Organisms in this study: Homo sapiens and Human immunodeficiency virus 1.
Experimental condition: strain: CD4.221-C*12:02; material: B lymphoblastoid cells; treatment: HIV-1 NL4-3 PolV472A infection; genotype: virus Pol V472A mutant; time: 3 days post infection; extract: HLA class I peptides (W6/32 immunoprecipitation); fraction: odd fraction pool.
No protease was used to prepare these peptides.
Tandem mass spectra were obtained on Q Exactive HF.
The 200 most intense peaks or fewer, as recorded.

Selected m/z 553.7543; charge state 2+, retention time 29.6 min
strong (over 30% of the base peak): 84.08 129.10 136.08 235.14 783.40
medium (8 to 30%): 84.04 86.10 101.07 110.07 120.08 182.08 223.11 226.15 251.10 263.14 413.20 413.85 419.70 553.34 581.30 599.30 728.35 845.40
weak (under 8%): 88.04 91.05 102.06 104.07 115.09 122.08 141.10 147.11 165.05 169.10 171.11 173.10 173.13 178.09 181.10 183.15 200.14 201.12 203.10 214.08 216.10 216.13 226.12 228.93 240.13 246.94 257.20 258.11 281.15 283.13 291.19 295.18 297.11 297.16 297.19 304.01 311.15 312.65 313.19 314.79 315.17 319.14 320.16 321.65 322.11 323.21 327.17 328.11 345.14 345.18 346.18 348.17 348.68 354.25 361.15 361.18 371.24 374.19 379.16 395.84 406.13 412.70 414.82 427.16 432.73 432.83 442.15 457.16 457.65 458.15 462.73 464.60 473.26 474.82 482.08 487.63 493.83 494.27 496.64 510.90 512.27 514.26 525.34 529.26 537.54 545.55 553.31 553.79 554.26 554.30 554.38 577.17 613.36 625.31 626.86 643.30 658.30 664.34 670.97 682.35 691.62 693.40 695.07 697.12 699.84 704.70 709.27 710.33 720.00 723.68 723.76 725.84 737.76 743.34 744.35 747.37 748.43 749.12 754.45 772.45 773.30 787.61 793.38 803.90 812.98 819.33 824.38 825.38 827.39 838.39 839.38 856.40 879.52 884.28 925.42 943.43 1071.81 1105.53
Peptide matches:
* YSQESKTTY (prob. 99%)
Modifications: none | Calculated monoisotopic mass: 1105.4928 Da | Error: +1.2 ppm | Share of listed intensity explained: 35% | Bond coverage: 7 of 8 | Protein's organism: Homo sapiens
Fragment ions:
* 84.04 = immonium E-H2O
* 84.08 = immonium K-NH3
* 101.07 = immonium Q
* 102.06 = immonium E
* 136.08 = immonium Y
* 182.08 = y1
* 223.11 = a2
* 251.10 = b2
* 283.13 = y2
* 327.17 = int. ESK-H2O
* 345.14 = int. SQE
* 345.18 = int. ESK
* 346.18 = int. ESK 13C
* 361.15 = b3-H2O
* 379.16 = b3
* 412.70 = b7^2+
* 419.70 = y7-H2O^2+
* 512.27 = y4
* 599.30 = y5
* 710.33 = y6-H2O
* 728.35 = y6
* 824.38 = b7
* 825.38 = b7 13C
* 838.39 = y7-H2O
* 839.38 = y7-NH3
* 856.40 = y7
* 925.42 = b8
* 943.43 = y8